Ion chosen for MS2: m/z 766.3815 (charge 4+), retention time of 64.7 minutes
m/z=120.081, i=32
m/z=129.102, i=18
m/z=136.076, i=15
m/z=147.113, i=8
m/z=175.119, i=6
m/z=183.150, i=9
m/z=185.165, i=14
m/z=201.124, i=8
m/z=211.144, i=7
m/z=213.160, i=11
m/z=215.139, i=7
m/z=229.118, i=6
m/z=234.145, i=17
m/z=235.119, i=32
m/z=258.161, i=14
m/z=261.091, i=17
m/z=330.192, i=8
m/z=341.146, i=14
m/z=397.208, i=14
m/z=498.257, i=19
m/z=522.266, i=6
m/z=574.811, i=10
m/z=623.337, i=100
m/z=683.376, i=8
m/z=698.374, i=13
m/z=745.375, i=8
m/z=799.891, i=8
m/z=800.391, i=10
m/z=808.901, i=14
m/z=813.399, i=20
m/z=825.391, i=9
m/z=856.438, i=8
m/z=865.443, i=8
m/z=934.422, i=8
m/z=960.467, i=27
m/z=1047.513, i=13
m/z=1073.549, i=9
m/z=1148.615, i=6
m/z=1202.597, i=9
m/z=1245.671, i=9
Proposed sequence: HPLSSPADEIKTPDQIMELFDSITYSK, probability 99%
Molecular formula: C136H212N32O46S | Share of listed intensity explained: 65% | Bonds covered: 15 of 26 | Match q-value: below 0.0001 | Precursor neutral mass: 3061.497 Da | Cleavage: one end was not made by the enzyme
Fragment assignments:
m/z=120.081, i=32, id=imm(F)
m/z=129.102, i=18, id=y1-H2O
m/z=136.076, i=15, id=imm(Y)
m/z=147.113, i=8, id=y1
m/z=175.119, i=6, id=n/a
m/z=183.150, i=9, id=internal PL-CO
m/z=185.165, i=14, id=n/a
m/z=201.124, i=8, id=internal LS
m/z=211.144, i=7, id=internal PL
m/z=213.160, i=11, id=n/a
m/z=215.139, i=7, id=internal IT
m/z=229.118, i=6, id=n/a
m/z=234.145, i=17, id=y2
m/z=235.119, i=32, id=b2
m/z=258.161, i=14, id=n/a
m/z=261.091, i=17, id=internal ME
m/z=330.192, i=8, id=b3-H2O
m/z=341.146, i=14, id=internal PDQ
m/z=397.208, i=14, id=y3
m/z=498.257, i=19, id=y4
m/z=522.266, i=6, id=b5
m/z=574.811, i=10, id=n/a
m/z=623.337, i=100, id=n/a
m/z=683.376, i=8, id=n/a
m/z=698.374, i=13, id=y6
m/z=745.375, i=8, id=n/a
m/z=799.891, i=8, id=b15-H2O++
m/z=800.391, i=10, id=b15-NH3++
m/z=808.901, i=14, id=b15++
m/z=813.399, i=20, id=y7
m/z=825.391, i=9, id=n/a
m/z=856.438, i=8, id=b16-H2O++
m/z=865.443, i=8, id=b16++
m/z=934.422, i=8, id=b9
m/z=960.467, i=27, id=y8
m/z=1047.513, i=13, id=b10
m/z=1073.549, i=9, id=y9
m/z=1148.615, i=6, id=n/a
m/z=1202.597, i=9, id=y10
m/z=1245.671, i=9, id=n/a

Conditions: Material from Mus musculus was analysed. Sample conditions: material: kidney mitochondrial membranes; genotype: wild type; health: healthy; time: age 4-5 weeks. Protease for the digest: trypsin. The peptide ions were fragmented by HCD; the mass spectrometer was Q Exactive HF.